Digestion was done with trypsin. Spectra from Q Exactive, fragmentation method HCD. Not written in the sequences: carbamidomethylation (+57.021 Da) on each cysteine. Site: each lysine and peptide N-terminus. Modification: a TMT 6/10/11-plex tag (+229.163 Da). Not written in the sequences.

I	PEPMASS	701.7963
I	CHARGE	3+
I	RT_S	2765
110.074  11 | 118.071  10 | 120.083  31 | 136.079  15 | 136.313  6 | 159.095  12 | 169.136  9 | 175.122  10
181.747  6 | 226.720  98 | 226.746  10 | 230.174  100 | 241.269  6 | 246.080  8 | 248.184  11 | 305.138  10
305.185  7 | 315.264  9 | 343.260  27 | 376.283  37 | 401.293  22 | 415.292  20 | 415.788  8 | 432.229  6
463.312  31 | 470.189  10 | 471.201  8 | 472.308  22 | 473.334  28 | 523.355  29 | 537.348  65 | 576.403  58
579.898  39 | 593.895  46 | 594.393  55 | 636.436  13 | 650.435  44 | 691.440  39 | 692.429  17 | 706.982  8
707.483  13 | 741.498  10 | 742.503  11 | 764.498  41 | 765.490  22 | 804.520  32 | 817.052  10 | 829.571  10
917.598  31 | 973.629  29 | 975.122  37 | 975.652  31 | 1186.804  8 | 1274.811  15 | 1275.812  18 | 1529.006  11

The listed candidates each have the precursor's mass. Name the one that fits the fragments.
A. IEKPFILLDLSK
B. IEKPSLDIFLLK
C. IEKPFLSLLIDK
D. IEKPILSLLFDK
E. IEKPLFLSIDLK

Best fit: A
Per candidate, the matched b and y ions number 17 for A, 6 for B, 11 for C, 6 for D and 11 for E.

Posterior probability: 0.99
Peak annotations:
120.083 → immonium F
230.174 → whole tag
315.264 → a1
343.260 → b1
376.283 → y1
415.292 → b3(2+)
415.788 → b3(2+) M+1
463.312 → y2
472.308 → b2
537.348 → b5(2+)
576.403 → y3
593.895 → b6(2+)
594.393 → b6(2+) M+1
650.435 → b7(2+)
691.440 → y4
706.982 → b8(2+)
707.483 → b8(2+) M+1
764.498 → b9(2+)
804.520 → y5
829.571 → b3
917.598 → y6
1186.804 → b6
1274.811 → y9
1275.812 → y9 M+1